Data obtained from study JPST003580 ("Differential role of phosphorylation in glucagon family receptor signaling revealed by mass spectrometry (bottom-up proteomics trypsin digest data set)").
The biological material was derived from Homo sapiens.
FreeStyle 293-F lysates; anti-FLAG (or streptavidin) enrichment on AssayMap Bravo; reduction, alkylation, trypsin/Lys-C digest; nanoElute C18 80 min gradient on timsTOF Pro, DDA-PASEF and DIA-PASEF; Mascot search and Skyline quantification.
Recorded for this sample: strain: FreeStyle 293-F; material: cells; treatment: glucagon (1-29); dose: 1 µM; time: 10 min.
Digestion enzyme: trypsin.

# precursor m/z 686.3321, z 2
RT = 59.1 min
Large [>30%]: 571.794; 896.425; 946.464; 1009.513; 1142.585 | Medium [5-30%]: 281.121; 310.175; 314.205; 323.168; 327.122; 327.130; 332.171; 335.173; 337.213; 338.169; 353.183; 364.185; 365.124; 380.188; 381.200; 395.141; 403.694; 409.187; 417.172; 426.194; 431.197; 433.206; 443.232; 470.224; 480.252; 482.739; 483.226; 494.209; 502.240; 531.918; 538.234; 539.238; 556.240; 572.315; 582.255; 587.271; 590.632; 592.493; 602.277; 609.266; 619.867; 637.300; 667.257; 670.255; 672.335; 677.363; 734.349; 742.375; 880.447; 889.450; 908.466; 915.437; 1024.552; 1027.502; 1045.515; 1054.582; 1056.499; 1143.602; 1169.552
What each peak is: y(2) = 310.175; y(6) = 742.375; y(7) = 889.450; y(8) = 946.464; y(9) = 1045.515; y(10) = 1142.585; y(10)(2+) = 571.794; b(3) = 327.130; b(4) = 426.194; b(5) = 483.226; int. ADFV = 433.206
Plausible peptides: {"[Carbamidomethyl]-DGPVGFADFVYK": 0.70}
Measured neutral mass: 1370.650 Da